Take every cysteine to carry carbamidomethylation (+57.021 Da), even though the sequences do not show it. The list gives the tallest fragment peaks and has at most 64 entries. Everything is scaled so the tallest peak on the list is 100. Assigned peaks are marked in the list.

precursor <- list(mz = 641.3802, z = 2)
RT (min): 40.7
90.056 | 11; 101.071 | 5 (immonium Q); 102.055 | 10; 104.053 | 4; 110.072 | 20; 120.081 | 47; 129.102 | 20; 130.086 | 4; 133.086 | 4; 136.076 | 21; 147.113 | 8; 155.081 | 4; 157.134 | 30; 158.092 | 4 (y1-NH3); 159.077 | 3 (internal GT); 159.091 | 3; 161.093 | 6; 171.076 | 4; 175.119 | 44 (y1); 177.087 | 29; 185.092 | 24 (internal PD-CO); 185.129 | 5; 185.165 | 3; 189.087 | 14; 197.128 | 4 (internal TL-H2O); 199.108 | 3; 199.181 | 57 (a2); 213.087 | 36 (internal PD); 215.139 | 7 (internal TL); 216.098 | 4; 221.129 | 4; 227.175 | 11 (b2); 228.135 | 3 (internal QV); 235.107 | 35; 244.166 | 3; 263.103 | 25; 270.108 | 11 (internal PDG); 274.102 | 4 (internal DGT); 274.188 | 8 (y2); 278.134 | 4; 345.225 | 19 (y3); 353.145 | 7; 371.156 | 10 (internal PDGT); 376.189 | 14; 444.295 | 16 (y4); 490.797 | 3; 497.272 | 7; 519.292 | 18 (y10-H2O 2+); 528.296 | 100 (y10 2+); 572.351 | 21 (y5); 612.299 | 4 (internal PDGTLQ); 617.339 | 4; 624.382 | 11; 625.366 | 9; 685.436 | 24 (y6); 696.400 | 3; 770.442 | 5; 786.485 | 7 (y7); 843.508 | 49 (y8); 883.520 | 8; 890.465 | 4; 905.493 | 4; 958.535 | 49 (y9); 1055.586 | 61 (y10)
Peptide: LLPDGTLQVAVR (99%)
Error: +0.5 ppm
Bond coverage: 10 of 11
Protein match: Lipid/polyisoprenoid-binding YceI-like domain-containing protein (MXAN_7382, Q1CVT4)
Taxon: Myxococcus xanthus
Neutral mass: 1280.746 Da
Order not fixed by the main ion series: none

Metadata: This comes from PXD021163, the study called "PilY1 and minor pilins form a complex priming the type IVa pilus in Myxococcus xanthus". Organism: Myxococcus xanthus DK 1622. Sample details: strain: DK1622 derivative. Protease used: trypsin. Spectra from Q Exactive.